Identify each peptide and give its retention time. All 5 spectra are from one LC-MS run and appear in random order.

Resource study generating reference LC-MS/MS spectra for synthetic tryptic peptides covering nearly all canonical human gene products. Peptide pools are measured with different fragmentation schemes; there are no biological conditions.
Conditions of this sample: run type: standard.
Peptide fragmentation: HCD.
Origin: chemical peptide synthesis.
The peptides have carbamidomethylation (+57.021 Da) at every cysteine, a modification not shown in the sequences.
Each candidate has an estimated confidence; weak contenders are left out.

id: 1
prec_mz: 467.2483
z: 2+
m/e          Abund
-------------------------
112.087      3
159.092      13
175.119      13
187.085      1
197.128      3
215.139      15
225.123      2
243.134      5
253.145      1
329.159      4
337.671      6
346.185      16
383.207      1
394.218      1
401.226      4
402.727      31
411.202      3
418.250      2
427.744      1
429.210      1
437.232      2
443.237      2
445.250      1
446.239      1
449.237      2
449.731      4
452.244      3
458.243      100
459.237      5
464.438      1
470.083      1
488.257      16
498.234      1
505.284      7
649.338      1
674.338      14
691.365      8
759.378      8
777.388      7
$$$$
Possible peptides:
  ELWSSRR | 98%
Ions assigned: 112.087 -> immonium R-NH3 | 159.092 -> immonium W | 175.119 -> y1 | 215.139 -> a2 | 225.123 -> b2-H2O | 243.134 -> b2 | 253.145 -> y4++ | 337.671 -> y5-NH3++ | 346.185 -> y5++ | 394.218 -> y6-NH3++ | 402.727 -> y6++ | 411.202 -> b3-H2O | 418.250 -> y3 | 429.210 -> b3 | 458.243 -> precursor-H2O++ | 488.257 -> y4-NH3 | 498.234 -> b4-H2O | 505.284 -> y4 | 674.338 -> y5-NH3 | 691.365 -> y5 | 759.378 -> b6
Retention time: 21.6 min

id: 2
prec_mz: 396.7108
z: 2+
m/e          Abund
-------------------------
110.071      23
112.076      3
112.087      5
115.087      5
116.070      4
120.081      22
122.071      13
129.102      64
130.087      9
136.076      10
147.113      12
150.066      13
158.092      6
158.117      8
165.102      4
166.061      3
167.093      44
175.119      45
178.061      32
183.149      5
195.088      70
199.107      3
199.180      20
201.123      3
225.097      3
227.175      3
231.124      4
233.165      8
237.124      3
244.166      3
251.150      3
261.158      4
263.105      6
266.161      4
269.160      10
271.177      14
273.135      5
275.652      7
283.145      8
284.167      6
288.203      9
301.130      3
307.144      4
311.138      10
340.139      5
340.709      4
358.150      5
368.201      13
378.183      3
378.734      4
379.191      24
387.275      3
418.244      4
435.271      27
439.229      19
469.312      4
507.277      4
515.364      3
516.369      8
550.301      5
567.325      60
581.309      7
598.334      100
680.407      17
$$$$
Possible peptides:
  GHYFIR | 99%
Ions assigned: 110.071 -> immonium H | 112.087 -> immonium R-NH3 | 120.081 -> immonium F | 136.076 -> immonium Y | 158.092 -> y1-NH3 | 167.093 -> a2 | 175.119 -> y1 | 195.088 -> b2 | 233.165 -> int(FI-CO) | 261.158 -> int(FI) | 271.177 -> y2-NH3 | 273.135 -> int(HY-CO) | 283.145 -> int(YF-CO) | 288.203 -> y2 | 301.130 -> int(HY) | 311.138 -> int(YF) | 340.139 -> b3-H2O | 358.150 -> b3 | 368.201 -> y5++ | 418.244 -> y3-NH3 | 435.271 -> y3 | 581.309 -> y4-NH3 | 598.334 -> y4
Retention time: 23.0 min

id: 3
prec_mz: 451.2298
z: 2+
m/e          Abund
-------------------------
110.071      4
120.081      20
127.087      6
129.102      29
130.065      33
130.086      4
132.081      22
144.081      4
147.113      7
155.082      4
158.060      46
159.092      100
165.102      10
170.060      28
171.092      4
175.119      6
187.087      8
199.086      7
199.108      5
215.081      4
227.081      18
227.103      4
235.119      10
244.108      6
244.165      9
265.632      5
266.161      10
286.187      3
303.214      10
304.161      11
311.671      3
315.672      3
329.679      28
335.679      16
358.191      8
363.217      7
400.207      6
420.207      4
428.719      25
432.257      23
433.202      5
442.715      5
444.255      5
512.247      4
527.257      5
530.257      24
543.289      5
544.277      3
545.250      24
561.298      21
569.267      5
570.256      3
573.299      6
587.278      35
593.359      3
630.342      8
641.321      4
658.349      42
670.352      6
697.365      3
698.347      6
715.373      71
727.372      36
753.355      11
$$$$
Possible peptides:
  WGPEERK | 99%
Ions assigned: 129.102 -> y1-H2O | 130.086 -> y1-NH3 | 147.113 -> y1 | 159.092 -> immonium W | 244.108 -> b2 | 286.187 -> y2-NH3 | 303.214 -> y2 | 329.679 -> y5++ | 358.191 -> y6++ | 432.257 -> y3 | 442.715 -> precursor-NH3++ | 512.247 -> int(PEER) | 543.289 -> y4-H2O | 544.277 -> y4-NH3 | 561.298 -> y4 | 641.321 -> y5-NH3 | 658.349 -> y5 | 697.365 -> y6-H2O | 698.347 -> y6-NH3 | 715.373 -> y6
Retention time: 16.1 min

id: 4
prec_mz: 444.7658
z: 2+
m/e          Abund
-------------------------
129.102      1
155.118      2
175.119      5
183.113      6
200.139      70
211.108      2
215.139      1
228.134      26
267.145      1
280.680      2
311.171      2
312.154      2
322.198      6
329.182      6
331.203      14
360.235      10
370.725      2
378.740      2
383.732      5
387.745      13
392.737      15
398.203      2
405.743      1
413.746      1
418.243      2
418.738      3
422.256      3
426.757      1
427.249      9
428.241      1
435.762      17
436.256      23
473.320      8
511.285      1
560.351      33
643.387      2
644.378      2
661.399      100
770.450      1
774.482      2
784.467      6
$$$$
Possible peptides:
  NLTSLGKR | 99%
Ions assigned: 175.119 -> y1 | 200.139 -> a2 | 211.108 -> b2-NH3 | 215.139 -> int(LT) | 228.134 -> b2 | 280.680 -> y5++ | 311.171 -> b3-H2O | 312.154 -> b3-NH3 | 322.198 -> y6-H2O++ | 329.182 -> b3 | 331.203 -> y6++ | 360.235 -> y3 | 378.740 -> y7-H2O++ | 387.745 -> y7++ | 398.203 -> b4-H2O | 435.762 -> precursor-H2O++ | 436.256 -> precursor-NH3++ | 473.320 -> y4 | 511.285 -> b5-H2O | 560.351 -> y5 | 643.387 -> y6-H2O | 644.378 -> y6-NH3 | 661.399 -> y6 | 774.482 -> y7
Retention time: 18.8 min

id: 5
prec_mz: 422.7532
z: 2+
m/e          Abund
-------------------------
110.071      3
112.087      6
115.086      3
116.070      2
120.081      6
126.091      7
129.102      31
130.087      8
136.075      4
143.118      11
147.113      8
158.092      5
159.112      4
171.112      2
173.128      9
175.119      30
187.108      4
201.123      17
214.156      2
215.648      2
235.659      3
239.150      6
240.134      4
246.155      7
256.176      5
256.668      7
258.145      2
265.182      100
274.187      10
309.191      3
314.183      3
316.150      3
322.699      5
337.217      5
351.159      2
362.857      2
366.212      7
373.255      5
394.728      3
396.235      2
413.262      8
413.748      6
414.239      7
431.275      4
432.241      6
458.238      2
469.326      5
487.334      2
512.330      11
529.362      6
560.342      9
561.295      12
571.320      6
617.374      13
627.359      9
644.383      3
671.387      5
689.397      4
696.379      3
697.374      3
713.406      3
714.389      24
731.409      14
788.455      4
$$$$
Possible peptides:
  LSDVRVR | 95%
Ions assigned: 112.087 -> immonium R-NH3 | 158.092 -> y1-NH3 | 173.128 -> a2 | 175.119 -> y1 | 201.123 -> b2 | 256.176 -> y2-H2O | 256.668 -> y4-NH3++ | 265.182 -> y4++ | 274.187 -> y2 | 314.183 -> y5-NH3++ | 316.150 -> b3 | 322.699 -> y5++ | 366.212 -> y6++ | 413.262 -> y3-NH3 | 413.748 -> precursor-H2O++ | 414.239 -> precursor-NH3++ | 458.238 -> int(SDVR) | 512.330 -> y4-NH3 | 529.362 -> y4 | 571.320 -> b5 | 627.359 -> y5-NH3 | 644.383 -> y5 | 713.406 -> y6-H2O | 714.389 -> y6-NH3 | 731.409 -> y6
Retention time: 18.2 min